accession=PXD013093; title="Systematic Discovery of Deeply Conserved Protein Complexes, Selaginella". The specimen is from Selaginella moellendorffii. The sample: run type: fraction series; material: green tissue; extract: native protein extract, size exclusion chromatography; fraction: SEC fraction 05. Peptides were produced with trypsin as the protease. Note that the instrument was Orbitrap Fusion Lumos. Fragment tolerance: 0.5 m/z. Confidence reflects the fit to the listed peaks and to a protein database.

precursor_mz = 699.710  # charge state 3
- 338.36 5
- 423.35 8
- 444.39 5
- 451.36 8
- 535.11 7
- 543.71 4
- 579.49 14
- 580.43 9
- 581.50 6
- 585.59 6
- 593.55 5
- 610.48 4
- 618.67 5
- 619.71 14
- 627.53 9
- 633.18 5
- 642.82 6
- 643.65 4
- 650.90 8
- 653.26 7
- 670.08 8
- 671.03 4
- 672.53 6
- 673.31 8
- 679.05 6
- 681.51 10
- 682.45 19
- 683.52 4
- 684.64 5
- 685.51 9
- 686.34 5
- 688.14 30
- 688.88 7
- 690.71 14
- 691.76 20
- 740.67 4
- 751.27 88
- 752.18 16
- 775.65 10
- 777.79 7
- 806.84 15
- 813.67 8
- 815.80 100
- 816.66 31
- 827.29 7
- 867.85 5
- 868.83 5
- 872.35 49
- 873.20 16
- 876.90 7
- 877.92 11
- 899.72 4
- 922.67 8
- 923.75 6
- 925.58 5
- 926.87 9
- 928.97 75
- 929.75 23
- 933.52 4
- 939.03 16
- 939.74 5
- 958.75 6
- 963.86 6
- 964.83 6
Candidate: QILIEPVFAQW[Dioxidation]IQSAHGK 85%
Chemical formula: C97H149N25O27
Calculated monoisotopic mass: 2096.1055 Da
Bonds covered: 6 of 17
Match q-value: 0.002
Observed mass: 2096.108 Da
Stretches of unproven order: Q1-I2, P6-F8, A9-I12, Q13-K18
Explained peaks: y10²⁺ 579.49, y16³⁺ 619.71, y6 627.53, y13²⁺ 751.27, y14²⁺ 815.80, y15²⁺ 872.35, y16²⁺ 928.97